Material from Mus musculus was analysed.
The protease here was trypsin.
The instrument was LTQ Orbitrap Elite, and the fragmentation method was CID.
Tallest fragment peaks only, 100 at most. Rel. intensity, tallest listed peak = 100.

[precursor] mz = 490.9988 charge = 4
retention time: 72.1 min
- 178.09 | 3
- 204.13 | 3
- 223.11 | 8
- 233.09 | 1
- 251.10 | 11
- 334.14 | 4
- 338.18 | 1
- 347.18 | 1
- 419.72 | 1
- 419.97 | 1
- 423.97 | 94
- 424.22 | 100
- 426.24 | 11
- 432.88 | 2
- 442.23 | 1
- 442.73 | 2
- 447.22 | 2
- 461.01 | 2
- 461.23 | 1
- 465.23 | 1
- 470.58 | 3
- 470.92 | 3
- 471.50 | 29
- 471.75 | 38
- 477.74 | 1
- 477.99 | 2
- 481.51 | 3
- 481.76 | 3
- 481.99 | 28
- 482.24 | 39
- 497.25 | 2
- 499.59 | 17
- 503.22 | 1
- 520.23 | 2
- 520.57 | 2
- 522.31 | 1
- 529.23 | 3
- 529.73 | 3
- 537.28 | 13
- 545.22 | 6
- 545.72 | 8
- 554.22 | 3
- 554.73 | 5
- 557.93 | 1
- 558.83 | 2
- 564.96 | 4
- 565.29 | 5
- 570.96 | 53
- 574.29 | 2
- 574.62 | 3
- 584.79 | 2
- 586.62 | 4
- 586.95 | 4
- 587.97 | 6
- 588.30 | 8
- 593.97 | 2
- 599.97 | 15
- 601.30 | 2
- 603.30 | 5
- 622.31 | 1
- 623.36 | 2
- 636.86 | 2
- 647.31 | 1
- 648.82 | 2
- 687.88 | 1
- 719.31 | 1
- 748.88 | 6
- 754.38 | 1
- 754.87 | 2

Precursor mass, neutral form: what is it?
1959.966 Da, which is the difference m/z − 1.00728 multiplied by 4.

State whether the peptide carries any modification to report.
No modification to report.

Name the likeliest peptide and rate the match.
#1 YSTISLQEDRLGHAGEGK (0.99)

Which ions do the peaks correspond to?
204.13: y2; 223.11: a2; 233.09: b2-H2O; 251.10: b2; 334.14: b3-H2O; 347.18: y10 3+; 432.88: y12 3+; 447.22: b4-H2O; 461.23: y5; 465.23: b4; 470.58: y13 3+; 470.92: y13 3+ 13C; 499.59: y14 3+; 529.23: int(QEDR); 537.28: y15 3+; 570.96: y16 3+; 584.79: y11 2+; 586.62: b16 3+; 586.95: b16 3+ 13C; 599.97: y17 3+; 648.82: y12 2+; 748.88: y14 2+

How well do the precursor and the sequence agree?
The theoretical value, m/z 490.9985, yields a relative error of +0.5 ppm.

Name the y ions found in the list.
y2, y5, y10, y11, y12, y13, y14, y15, y16 and y17.

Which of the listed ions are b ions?
b2, b4 and b16.